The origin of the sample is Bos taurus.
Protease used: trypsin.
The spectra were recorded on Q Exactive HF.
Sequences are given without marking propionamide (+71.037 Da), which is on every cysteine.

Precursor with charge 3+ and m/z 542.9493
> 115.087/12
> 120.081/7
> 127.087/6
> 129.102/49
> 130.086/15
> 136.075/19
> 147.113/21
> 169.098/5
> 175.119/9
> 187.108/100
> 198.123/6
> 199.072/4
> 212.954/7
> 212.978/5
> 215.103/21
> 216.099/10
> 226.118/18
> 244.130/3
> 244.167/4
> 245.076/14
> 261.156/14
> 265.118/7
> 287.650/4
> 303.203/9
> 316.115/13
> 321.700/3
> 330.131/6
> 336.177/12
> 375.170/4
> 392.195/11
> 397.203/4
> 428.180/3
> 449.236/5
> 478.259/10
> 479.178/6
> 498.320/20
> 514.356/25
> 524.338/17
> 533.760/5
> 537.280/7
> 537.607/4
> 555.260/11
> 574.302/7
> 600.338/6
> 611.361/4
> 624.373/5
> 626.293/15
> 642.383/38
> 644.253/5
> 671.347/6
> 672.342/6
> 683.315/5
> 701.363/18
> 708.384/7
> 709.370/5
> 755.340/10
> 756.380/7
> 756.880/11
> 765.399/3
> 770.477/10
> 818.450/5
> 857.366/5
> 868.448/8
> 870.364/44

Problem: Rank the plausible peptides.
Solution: PQSDTDNVKPLEGVK
Match probability: 99%

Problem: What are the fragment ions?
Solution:
129.102: y1-H2O
130.086: y1-NH3
147.113: y1
198.123: a2
226.118: b2
303.203: y3
321.700: y6++
428.180: b4
537.280: parent-NH3+++
600.338: y11++
624.373: y6-H2O
642.383: y6
644.253: b6
701.363: y13++
756.380: y14-H2O++
756.880: y14-NH3++
765.399: y14++
770.477: y7
857.366: b8

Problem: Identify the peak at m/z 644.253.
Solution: For m/z 644.253, the assignment is b6: the first 6 residues (PQSDTD), charge 1+.